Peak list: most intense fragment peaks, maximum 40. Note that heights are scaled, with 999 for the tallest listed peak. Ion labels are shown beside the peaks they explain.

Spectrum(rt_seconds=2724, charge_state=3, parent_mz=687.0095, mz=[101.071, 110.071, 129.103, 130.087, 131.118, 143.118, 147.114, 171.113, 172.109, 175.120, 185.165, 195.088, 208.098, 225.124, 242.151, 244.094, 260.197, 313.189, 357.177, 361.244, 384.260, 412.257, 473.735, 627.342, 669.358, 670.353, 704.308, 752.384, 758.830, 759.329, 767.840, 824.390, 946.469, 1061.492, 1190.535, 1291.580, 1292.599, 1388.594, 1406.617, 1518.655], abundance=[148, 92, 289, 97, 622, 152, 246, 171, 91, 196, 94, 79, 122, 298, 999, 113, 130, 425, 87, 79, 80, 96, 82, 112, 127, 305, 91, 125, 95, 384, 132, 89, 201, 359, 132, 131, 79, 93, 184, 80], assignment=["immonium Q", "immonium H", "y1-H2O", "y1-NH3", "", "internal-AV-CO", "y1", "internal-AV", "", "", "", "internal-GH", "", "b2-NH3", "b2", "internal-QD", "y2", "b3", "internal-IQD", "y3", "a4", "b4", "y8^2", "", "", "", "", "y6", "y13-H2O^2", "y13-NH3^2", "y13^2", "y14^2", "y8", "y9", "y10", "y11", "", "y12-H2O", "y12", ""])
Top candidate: LQAVIQDTEN[+0.9840]GHDEFTLK, probability 99%
Bond coverage: 13 of 17; Species: Saccharomyces cerevisiae; Precursor neutral mass: 2058.007 Da; Order not fixed by the main ion series: L1-Q2, G11-H12, D13-F15

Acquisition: The origin of the sample is Saccharomyces cerevisiae. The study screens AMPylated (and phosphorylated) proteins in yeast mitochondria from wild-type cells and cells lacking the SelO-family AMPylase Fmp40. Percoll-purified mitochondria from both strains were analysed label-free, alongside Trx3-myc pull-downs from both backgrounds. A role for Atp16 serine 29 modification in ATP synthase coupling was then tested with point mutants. Recorded for this sample: material: mitochondria; genotype: wild type; method: Orbitrap Exploris 480, DDA positive mode. Digest: trypsin. Note that fragmentation was by HCD.